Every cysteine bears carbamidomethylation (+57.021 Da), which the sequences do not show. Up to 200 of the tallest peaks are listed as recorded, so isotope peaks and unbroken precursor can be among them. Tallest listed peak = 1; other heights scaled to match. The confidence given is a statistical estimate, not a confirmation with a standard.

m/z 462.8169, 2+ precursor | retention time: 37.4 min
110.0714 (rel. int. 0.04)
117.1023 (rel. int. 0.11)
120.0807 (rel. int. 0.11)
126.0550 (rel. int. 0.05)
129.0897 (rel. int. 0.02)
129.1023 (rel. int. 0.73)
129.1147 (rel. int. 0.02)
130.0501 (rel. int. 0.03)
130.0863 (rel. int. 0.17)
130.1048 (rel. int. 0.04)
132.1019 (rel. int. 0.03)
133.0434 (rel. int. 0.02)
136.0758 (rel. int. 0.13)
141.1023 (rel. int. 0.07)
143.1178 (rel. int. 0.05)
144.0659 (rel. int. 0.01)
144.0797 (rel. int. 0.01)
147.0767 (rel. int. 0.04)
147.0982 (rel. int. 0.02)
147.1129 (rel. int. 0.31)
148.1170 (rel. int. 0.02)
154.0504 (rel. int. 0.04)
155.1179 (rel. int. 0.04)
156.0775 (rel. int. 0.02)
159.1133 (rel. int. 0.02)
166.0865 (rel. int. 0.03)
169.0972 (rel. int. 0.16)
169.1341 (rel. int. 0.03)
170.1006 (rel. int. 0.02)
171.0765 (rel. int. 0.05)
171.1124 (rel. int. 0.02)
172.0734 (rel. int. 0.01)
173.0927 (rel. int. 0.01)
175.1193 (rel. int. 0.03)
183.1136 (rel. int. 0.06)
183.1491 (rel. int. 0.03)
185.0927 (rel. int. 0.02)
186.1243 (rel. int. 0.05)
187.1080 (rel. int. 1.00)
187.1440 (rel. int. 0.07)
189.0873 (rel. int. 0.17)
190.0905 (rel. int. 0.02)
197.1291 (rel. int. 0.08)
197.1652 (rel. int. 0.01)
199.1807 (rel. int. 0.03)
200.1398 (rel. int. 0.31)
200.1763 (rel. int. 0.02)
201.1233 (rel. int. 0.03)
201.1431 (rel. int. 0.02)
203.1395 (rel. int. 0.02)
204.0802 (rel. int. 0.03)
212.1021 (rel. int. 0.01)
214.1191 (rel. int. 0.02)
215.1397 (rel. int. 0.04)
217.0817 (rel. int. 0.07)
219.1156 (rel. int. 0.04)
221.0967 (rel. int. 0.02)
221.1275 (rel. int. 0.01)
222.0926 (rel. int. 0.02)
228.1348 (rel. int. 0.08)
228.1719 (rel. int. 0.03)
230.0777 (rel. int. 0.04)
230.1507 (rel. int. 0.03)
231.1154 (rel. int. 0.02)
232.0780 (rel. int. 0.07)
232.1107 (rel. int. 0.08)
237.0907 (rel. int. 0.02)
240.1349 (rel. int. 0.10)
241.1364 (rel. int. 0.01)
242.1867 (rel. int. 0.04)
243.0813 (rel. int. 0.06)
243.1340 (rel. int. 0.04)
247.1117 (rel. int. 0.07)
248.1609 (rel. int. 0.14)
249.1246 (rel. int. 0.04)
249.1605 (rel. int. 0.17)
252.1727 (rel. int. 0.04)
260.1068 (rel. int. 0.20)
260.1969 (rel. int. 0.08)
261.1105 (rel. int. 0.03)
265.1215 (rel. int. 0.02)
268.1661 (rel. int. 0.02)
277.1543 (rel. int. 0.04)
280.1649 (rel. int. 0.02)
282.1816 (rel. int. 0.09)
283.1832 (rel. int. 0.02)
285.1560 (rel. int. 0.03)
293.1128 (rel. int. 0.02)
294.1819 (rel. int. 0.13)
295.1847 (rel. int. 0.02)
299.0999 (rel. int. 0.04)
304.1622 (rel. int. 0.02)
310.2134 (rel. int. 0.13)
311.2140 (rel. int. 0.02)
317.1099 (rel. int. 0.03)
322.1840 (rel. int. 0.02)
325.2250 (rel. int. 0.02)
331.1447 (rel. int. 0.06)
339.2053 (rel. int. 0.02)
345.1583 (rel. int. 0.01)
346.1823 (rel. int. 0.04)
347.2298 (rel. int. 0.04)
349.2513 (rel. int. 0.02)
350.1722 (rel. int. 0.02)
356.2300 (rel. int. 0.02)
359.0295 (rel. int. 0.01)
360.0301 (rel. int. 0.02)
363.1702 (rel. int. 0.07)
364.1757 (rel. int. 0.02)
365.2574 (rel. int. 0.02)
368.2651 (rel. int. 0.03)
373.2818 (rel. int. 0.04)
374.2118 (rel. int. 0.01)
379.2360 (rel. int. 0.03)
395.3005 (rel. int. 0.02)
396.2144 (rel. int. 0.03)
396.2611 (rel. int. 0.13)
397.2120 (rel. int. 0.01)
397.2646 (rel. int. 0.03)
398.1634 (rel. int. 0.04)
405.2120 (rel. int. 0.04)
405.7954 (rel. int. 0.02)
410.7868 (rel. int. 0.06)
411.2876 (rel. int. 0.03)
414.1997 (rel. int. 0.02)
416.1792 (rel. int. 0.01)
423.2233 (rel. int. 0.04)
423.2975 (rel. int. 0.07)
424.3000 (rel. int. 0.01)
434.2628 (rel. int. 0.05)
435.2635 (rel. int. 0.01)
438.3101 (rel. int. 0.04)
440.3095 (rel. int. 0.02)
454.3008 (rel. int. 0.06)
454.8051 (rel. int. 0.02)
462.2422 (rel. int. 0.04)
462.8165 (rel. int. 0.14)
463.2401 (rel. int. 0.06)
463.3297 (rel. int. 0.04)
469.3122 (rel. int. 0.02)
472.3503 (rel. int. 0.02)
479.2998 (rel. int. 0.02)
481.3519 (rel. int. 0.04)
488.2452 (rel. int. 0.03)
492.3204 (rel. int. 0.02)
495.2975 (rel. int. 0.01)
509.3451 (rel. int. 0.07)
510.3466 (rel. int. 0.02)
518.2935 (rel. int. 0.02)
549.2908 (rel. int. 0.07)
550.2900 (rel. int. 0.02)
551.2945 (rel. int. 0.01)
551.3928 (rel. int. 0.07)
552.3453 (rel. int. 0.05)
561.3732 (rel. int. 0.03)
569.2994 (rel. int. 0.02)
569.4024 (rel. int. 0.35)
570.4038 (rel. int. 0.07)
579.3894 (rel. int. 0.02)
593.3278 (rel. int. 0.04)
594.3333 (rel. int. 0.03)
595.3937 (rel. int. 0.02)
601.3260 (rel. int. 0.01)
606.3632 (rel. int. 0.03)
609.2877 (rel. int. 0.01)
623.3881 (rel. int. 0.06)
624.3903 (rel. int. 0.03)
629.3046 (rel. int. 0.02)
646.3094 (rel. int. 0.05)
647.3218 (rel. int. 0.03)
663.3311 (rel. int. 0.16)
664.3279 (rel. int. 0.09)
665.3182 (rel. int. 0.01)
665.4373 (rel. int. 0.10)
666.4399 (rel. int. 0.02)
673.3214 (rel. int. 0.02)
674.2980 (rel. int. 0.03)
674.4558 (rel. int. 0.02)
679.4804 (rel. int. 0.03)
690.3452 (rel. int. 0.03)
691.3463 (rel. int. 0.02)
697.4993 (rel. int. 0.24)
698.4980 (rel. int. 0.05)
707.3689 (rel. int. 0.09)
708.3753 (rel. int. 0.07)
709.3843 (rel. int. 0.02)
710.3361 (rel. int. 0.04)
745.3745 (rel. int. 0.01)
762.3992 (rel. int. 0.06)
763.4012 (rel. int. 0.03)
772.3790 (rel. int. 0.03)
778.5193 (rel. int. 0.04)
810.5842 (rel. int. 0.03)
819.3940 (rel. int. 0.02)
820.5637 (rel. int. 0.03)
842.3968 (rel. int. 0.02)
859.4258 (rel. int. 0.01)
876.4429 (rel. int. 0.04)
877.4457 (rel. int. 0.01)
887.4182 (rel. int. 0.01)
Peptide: NLKPVLLK
Estimated confidence: firm
Mods: none
Elemental formula: C44H81N11O10
Mass error: +2.7 ppm
Explained intensity: 30%
Cleavages seen: 7 of 7
Source protein: Apolipoprotein Bb, tandem duplicate 1 isoform X1 (apobb.1, A0A8M2B7H0)
Position in protein: 2017-2024
Termini: one end was not made by the enzyme
Order not fixed by the main ion series: none
Peak annotations: 129.1023 y1-H2O | 130.0863 y1-NH3 | 147.1129 y1 | 148.1170 y1 isotope | 200.1398 a2 | 201.1431 a2 isotope | 228.1348 b2 | 242.1867 y2-H2O | 260.1969 y2 | 268.1661 b5-NH3++ | 310.2134 PVL internal | 311.2140 PVL internal isotope | 325.2250 KPV internal | 339.2053 b3-NH3 | 349.2513 y6++ | 356.2300 b3 | 373.2818 y3 | 405.7954 y7++ | 423.2975 PVLL internal | 424.3000 PVLL internal isotope | 438.3101 LKPV internal | 454.3008 parent-NH3++ | 454.8051 parent-NH3++ isotope | 462.8165 parent++ | 472.3503 y4 | 569.4024 y5 | 570.4038 y5 isotope | 665.4373 b6 | 666.4399 b6 isotope | 697.4993 y6 | 698.4980 y6 isotope | 778.5193 b7 | 810.5842 y7

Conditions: The biological source of the sample is Danio rerio. The sample: material: gut; genotype: wild type. enzyme=trypsin. Instrument and fragmentation method: Orbitrap Exploris 480, HCD.